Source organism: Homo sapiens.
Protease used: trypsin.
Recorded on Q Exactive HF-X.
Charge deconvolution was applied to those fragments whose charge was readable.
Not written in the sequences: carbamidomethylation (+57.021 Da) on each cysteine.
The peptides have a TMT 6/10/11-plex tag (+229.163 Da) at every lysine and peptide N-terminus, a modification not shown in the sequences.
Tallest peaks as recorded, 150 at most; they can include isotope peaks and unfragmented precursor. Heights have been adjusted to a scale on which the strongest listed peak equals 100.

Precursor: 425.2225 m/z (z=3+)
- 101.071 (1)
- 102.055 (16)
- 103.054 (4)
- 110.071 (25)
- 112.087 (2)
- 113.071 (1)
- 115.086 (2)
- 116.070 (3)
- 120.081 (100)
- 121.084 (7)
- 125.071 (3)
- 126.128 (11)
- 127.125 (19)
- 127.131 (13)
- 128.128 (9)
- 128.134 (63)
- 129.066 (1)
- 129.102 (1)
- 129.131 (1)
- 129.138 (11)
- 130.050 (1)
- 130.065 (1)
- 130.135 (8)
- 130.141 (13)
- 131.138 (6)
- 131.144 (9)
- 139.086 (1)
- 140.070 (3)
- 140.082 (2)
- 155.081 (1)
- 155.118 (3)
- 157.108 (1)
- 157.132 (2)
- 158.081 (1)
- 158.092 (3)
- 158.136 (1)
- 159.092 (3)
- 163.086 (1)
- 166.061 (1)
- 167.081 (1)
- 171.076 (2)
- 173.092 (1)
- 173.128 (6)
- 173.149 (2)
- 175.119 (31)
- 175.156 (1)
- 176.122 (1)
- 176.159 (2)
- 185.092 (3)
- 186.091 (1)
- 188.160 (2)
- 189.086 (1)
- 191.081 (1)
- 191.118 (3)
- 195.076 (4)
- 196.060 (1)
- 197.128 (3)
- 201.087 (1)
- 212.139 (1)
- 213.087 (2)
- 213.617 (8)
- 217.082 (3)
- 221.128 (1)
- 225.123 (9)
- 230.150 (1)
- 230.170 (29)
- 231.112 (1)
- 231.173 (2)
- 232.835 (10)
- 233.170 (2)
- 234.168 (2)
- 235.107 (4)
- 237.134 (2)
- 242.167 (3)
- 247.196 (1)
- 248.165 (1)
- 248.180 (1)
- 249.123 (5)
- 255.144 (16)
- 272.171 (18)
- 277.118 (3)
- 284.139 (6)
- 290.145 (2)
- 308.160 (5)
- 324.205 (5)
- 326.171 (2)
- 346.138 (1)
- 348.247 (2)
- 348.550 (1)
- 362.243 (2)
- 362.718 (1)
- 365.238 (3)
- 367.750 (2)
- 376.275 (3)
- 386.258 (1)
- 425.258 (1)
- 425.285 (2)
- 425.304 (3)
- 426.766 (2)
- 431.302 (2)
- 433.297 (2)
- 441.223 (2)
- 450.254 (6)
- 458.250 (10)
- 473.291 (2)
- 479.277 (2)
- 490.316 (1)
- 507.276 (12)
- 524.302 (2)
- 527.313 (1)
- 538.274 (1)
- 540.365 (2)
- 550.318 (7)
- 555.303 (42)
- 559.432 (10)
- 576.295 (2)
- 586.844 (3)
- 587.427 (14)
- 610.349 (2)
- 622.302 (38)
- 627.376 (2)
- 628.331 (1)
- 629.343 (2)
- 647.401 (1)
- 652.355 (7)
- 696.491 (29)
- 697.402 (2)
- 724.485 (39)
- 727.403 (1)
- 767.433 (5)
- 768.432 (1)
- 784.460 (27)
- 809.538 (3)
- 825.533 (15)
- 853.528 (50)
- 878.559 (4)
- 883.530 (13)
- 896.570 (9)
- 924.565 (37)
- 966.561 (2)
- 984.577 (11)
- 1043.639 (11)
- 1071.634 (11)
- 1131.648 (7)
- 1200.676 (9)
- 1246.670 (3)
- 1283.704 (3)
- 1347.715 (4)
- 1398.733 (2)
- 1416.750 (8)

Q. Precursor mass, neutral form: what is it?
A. A neutral mass of 1272.646 Da follows from (m/z − 1.00728) × 3.

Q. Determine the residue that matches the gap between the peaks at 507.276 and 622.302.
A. gap=115.026; residue=aspartate (D); residue mass=115.027

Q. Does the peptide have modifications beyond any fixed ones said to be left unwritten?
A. No reportable modification.

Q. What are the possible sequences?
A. {"YGGDPPWPR": "near certain"}

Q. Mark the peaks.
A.
128.13,reporter ion
555.30,y4
622.30,b4
175.12,y1
230.17,whole tag
127.13,reporter ion
272.17,y2
255.14,y2-NH3
130.14,reporter ion
127.13,reporter ion
507.28,b3
129.14,reporter ion
126.13,reporter ion
458.25,y3
128.13,reporter ion
131.14,reporter ion
130.14,reporter ion
652.36,y5
131.14,reporter ion
450.25,b2
158.09,y1-NH3
159.09,Imm-W
365.24,a1
112.09,Imm-R-NH3
231.17,whole tag iso1
479.28,a3
176.12,y1 iso1
538.27,y4-NH3
129.13,reporter ion
157.11,y1-H2O

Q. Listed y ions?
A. y1, y2, y3, y4 and y5.

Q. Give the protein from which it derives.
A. Carbonic anhydrase 9 (CA9, Q16790), residues 143 to 151.